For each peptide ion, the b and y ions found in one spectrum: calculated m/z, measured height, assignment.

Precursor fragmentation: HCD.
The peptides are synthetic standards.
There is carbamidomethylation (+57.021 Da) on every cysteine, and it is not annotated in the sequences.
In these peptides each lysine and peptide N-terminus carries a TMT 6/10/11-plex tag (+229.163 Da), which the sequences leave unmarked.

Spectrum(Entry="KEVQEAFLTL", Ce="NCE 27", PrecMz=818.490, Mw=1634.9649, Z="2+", peaks={233.150: (1000, "y2"), 346.234: (200, "y3"), 536.824: (1100, "b5(2+)"), 572.342: (3101, "b6(2+)"), 645.877: (7900, "b7(2+)"), 702.419: (10000, "b8(2+)"), 716.471: (100, "b2"), 752.942: (5400, "b9(2+)"), 815.539: (200, "b3"), 943.598: (100, "b4"), 1072.640: (200, "b5"), 1143.677: (300, "b6"), 1290.746: (300, "b7"), 1403.830: (200, "b8")})

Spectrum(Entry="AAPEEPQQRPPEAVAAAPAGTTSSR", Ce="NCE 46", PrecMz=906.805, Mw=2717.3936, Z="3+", peaks={175.119: (3301, "y1"), 262.151: (800, "y2"), 301.207: (10000, "b1"), 349.183: (700, "y3"), 372.244: (7202, "b2"), 424.217: (200, "y9(2+)"), 450.231: (800, "y4"), 469.297: (300, "b3"), 495.254: (200, "y11(2+)"), 551.278: (300, "y5"), 598.340: (2900, "b4"), 618.830: (300, "b9(2+)"), 727.382: (4500, "b5"), 741.881: (200, "y16(2+)"), 776.390: (2300, "y8"), 780.404: (1100, "b12(2+)"), 815.923: (1300, "b13(2+)"), 824.435: (200, "b6"), 847.427: (1100, "y9"), 865.457: (1000, "b14(2+)"), 900.976: (900, "b15(2+)"), 918.464: (1000, "y10"), 936.494: (600, "b16(2+)"), 952.494: (400, "b7"), 972.013: (200, "b17(2+)"), 989.501: (1200, "y11"), 996.516: (500, "y20(2+)"), 1061.038: (200, "y21(2+)"), 1080.552: (300, "b8"), 1088.569: (600, "y12"), 1159.607: (1100, "y13"), 1288.649: (300, "y14"), 1385.702: (700, "y15"), 1482.755: (1700, "y16")})

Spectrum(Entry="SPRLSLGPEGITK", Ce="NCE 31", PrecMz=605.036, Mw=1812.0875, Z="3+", peaks={285.682: (1129, "b3(2+)"), 317.202: (1129, "b1"), 342.224: (323, "b4(2+)"), 376.276: (2581, "y1"), 385.740: (645, "b5(2+)"), 437.266: (2903, "y6(2+)"), 442.282: (1129, "b6(2+)"), 465.777: (968, "y7(2+)"), 470.793: (2097, "b7(2+)"), 477.323: (6934, "y2"), 519.319: (806, "b8(2+)"), 570.356: (968, "b3"), 583.840: (10000, "b9(2+)"), 612.351: (2581, "b10(2+)"), 647.429: (7905, "y4"), 668.893: (2581, "b11(2+)"), 719.417: (1613, "b12(2+)"), 748.954: (2742, "y12(2+)"), 776.472: (1129, "y5"), 873.524: (2097, "y6"), 883.556: (484, "b6"), 930.546: (1774, "y7"), 940.578: (968, "b7"), 1043.630: (484, "y8"), 1130.662: (161, "y9"), 1166.673: (484, "b9"), 1223.695: (484, "b10"), 1336.779: (484, "b11")})